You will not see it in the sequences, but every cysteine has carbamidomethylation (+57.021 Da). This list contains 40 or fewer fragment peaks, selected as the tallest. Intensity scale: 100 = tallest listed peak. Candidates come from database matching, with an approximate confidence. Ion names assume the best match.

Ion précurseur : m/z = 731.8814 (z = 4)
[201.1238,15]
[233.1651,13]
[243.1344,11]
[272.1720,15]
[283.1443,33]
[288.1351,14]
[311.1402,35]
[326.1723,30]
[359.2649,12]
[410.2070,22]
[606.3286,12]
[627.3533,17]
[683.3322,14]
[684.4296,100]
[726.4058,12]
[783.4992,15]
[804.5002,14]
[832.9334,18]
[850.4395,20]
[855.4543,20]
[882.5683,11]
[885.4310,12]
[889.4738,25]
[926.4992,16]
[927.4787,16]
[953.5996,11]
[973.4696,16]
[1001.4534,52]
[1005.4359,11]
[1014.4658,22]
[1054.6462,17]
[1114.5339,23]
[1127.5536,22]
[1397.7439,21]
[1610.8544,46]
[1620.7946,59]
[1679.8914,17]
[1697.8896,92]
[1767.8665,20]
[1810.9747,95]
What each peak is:
ion	m/z
int LS	201.1238
a2	283.1443
b2	311.1402
int PLD	326.1723
y3	359.2649
b3	410.2070
y6	684.4296
y7	783.4992
y8	882.5683
y9	953.5996
b9	1001.4534
y10	1054.6462
b10	1114.5339
y15	1610.8544
y16-H2O	1679.8914
y16	1697.8896
y17	1810.9747
Possible identities: {"YFVLCGFGGILSCGTTHTAVVPLDLVK": "confident"}
Calculated monoisotopic mass: 2923.4976 Da
Matched intensity: 60%
Bond coverage: 12 of 26
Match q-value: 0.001
Species: Danio rerio
Observed mass: 2923.496 Da
Order not shown by the fragments: Y1-F2, L4-G9, C13-H17, P22-D24, L25-K27

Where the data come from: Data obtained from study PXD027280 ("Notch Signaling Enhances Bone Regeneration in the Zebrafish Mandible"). The material is from Danio rerio. Sample details: material: regenerating mandible tissue. Proteins were proteolysed with trypsin. Run on Q Exactive HF. Fragments with a clear isotope pattern were recalculated as singly charged ions.